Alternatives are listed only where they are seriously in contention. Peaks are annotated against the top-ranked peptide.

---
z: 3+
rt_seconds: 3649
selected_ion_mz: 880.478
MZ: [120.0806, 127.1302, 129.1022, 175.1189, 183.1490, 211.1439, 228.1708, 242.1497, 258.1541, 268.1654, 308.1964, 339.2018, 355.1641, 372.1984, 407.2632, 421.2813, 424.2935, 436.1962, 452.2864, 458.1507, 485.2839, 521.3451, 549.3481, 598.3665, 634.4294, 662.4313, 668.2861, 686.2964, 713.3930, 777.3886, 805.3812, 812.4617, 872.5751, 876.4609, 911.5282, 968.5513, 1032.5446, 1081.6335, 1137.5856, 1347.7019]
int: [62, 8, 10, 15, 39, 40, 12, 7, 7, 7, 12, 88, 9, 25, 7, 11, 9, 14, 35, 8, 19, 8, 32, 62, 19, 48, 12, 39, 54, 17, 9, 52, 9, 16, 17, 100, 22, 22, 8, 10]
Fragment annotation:
  120.0806 immonium F
  175.1189 y1+
  183.1490 a2+
  211.1439 b2+
  258.1541 y2-CH4SO+
  268.1654 internal-PIG
  308.1964 b3+
  339.2018 internal-PLQ
  372.1984 y3-CH4SO+
  421.2813 b4+
  436.1962 y3+
  452.2864 internal-LPLQ
  485.2839 y4-CH4SO+
  521.3451 a5+
  549.3481 b5+
  598.3665 y5-CH4SO+
  634.4294 a6+
  662.4313 b6+
  713.3930 y6-CH4SO+
  777.3886 y6+
  812.4617 y7-CH4SO+
  872.5751 b8+
  876.4609 y7+
  911.5282 y8-CH4SO+
  968.5513 y9-CH4SO+
  1032.5446 y9+
  1081.6335 y10-CH4SO+
  1347.7019 b13+
Proposed peptide: PLPLQLPIGSESDFIGVVDLINM[Oxidation]R
Confidence in the match: secure
Not ruled out: none in contention
Modifications: oxidation on M23
Chemical formula: C119H195N29O36S
Calculated mass: 2638.4040 Da
Matched intensity: 86%
Bonds covered: 12 of 23
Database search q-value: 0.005
From protein: Elongation factor G (fusA, A0AA45L2V1)
Protein's organism: Actinosynnema pretiosum

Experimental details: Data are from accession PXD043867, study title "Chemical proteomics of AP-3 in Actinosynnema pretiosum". Taxonomy: Actinosynnema pretiosum. Conditions of this sample: strain: ATCC 31280; material: mycelium cell lysate; genotype: wild type; extract: photoaffinity probe pull-down, streptavidin enrichment; tmt mix: dead-YNE control probe (126) and QG-YNE AP-3 probe (127). Protein cleavage by trypsin. MS instrument: Orbitrap Fusion Lumos | fragmentation: HCD.